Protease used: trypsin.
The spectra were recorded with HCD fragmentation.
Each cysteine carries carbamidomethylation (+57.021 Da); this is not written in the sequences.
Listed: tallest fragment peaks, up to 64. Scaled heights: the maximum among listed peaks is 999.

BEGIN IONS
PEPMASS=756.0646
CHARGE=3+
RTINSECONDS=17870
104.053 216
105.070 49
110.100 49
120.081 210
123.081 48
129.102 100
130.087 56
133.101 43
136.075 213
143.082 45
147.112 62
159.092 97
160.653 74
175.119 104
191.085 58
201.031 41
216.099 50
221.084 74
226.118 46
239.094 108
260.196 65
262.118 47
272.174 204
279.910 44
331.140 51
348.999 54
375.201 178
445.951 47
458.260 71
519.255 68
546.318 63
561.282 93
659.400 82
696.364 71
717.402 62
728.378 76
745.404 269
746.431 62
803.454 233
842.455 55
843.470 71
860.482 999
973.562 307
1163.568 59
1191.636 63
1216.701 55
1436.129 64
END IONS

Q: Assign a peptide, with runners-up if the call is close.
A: WINFLALGCSMLGGSLNTALK
Probability: 99%

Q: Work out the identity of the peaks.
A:
104.05 Imm-M
120.08 Imm-F
129.10 y1-18
130.09 y1-17
147.11 y1
159.09 Imm-W
216.10 NT internal
260.20 y2
262.12 NF internal
272.17 a2
331.14 LGC internal
375.20 INF internal
546.32 y5
561.28 b4
659.40 y6
717.40 a6
728.38 b6-17
745.40 b6
746.43 y7
803.45 y8
843.47 y9-17
860.48 y9
973.56 y10
1191.64 y12

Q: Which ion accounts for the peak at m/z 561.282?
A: m/z 561.282 is identified as b4, representing the first 4 residues (WINF), charge 1+.

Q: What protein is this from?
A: Ropporin-1-like protein (ROPN1L, Q96C74), residues 126 to 146.

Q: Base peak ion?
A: The ion y9 gives the peak at m/z 860.482; it corresponds to the last 9 residues (GGSLNTALK), charge 1+.

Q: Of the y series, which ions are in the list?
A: y1, y2, y5, y6, y7, y8, y9, y10 and y12.